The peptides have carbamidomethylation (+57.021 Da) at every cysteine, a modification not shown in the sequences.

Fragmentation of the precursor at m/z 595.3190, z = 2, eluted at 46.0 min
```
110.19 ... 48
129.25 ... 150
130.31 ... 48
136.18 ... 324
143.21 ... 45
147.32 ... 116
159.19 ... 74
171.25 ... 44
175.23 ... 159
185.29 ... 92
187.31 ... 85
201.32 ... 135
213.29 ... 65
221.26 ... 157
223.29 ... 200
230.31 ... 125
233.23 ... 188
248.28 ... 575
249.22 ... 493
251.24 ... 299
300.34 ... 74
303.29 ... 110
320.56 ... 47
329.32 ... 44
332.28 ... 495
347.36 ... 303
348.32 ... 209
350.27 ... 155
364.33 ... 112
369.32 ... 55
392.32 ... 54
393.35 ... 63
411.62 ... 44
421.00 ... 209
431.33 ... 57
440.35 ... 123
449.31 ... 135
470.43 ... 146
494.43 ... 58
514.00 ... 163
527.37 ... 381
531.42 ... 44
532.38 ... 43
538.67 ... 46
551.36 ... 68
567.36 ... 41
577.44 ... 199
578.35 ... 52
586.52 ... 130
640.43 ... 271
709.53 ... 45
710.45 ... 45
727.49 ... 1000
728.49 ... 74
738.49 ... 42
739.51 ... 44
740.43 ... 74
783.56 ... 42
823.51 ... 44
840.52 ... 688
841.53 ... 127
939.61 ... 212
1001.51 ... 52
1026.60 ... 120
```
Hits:
1) YSVLSLSHQR | 99%
Mods: none
Molecular formula: C52H84N16O16
Monoisotopic mass: 1188.6251 Da
Precursor error: -1.4 ppm
Cleavages seen: 9 of 9
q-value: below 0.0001
Residues the ladder does not order: none
Fragment assignments: 110.19 (imm H); 175.23 (y1); 223.29 (a2); 233.23 (b2-H2O); 251.24 (b2); 303.29 (y2); 332.28 (b3-H2O); 350.27 (b3); 364.33 (y6(2+)); 421.00 (y7(2+)); 440.35 (y3); 470.43 (y8(2+)); 514.00 (y9(2+)); 527.37 (y4); 586.52 (p-H2O(2+)); 640.43 (y5); 709.53 (y6-H2O); 727.49 (y6); 728.49 (y6 M+1); 823.51 (y7-NH3); 840.52 (y7); 841.53 (y7 M+1); 939.61 (y8); 1026.60 (y9)

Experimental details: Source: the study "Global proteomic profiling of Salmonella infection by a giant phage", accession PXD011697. Cells pelleted, boiled in SDS buffer, separated on 12% SDS-PAGE, each lane cut into six slices, reduced (TCEP), alkylated (iodoacetamide), trypsin digested in gel; HPLC-ESI-MS/MS on Orbitrap Fusion Lumos. Recorded for this sample: organism: Salmonella enterica serovar Typhimurium; material: cells; medium: M9CA medium with glucose. The proteins were cleaved with trypsin. The instrument was Orbitrap Fusion Lumos. Fragment masses are of low resolution, good to about 0.5 m/z.